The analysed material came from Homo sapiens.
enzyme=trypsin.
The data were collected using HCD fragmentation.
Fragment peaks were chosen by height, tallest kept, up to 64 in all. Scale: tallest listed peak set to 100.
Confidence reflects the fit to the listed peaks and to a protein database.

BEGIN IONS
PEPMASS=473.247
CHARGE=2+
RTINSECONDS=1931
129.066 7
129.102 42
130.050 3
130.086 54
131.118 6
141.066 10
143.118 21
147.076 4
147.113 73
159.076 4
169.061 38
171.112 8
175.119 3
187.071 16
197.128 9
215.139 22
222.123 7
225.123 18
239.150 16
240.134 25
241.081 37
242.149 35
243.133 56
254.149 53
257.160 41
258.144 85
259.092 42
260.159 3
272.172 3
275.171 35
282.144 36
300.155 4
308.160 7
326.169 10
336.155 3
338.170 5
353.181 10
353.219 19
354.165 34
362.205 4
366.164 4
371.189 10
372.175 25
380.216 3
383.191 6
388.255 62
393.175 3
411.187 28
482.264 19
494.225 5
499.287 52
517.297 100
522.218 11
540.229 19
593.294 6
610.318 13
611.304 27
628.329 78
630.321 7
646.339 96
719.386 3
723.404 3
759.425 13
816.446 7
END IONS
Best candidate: Q(+0.98)GLEELQK
Conf.: very high, 99%
Next best: none close
Mods: deamidation on Q1 | Theoretical neutral mass: 944.4815 Da | Share of listed intensity explained: 79% | Protein: Anthrax toxin receptor 1 (ANTXR1, Q9H6X2) | Protein positions: 104-111
Marked peaks: {"y1": 147.11, "y2": 275.17, "y3": 388.26, "y4": 517.30, "y5": 646.34, "y6": 759.43, "y6(2+)": 380.22, "y7": 816.45, "b2": 187.07, "b3": 300.16, "y1-H2O": 129.10, "y1-NH3": 130.09, "y2-H2O": 257.16, "y2-NH3": 258.14, "y4-H2O": 499.29, "y5-H2O": 628.33, "b2-H2O": 169.06, "b3-H2O": 282.14, "b4-H2O": 411.19, "b5-H2O": 540.23, "a2": 159.08, "internal GL-CO": 143.12, "internal GL": 171.11, "internal LE-CO": 215.14, "internal LE-H2O": 225.12, "internal EE-H2O": 241.08, "internal LQ": 242.15, "internal LE": 243.13, "internal EE": 259.09, "internal LEE-H2O": 354.17, "internal LEE": 372.18}